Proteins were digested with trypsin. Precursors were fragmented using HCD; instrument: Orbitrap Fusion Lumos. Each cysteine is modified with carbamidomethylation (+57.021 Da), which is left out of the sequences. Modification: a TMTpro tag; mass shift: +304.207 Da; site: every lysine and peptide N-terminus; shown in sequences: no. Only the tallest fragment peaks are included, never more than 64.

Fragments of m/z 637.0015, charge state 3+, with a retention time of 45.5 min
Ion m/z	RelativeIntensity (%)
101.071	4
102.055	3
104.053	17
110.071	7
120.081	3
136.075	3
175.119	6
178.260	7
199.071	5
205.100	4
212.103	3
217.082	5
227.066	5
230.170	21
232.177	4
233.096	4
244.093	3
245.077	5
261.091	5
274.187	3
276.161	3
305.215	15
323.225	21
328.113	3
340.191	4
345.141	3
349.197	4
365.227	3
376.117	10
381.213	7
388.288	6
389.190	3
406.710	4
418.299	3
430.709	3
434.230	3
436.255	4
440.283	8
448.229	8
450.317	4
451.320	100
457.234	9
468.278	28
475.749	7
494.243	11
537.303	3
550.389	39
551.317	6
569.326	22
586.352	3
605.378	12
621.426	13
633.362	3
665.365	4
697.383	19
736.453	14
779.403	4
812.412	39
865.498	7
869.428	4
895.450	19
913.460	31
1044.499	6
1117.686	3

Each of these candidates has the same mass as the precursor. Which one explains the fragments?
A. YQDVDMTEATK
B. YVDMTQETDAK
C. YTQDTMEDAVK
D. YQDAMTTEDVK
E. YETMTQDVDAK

Choose C, YTQDTMEDAVK. Matches (b and y ions) = 2 for A, 2 for B, 11 for C, 3 for D and 3 for E.

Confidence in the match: almost certain
Fragment assignments:
  101.07 imm(Q)
  102.06 imm(E)
  104.05 imm(M)
  136.08 imm(Y)
  199.07 int. DT-H2O
  205.10 int. TM-CO
  217.08 int. DT
  227.07 int. ED-H2O
  233.10 int. TM
  244.09 int. QD
  245.08 int. ED
  261.09 int. ME
  305.22 cleaved tag
  345.14 int. TQD
  376.12 int. MED
  440.28 a(1)
  451.32 y(1)
  468.28 b(1)
  550.39 y(2)
  551.32 b(2)-H2O
  569.33 b(2)
  621.43 y(3)
  697.38 b(3)
  736.45 y(4)
  812.41 b(4)
  865.50 y(5)
  895.45 b(5)-H2O
  913.46 b(5)
  1044.50 b(6)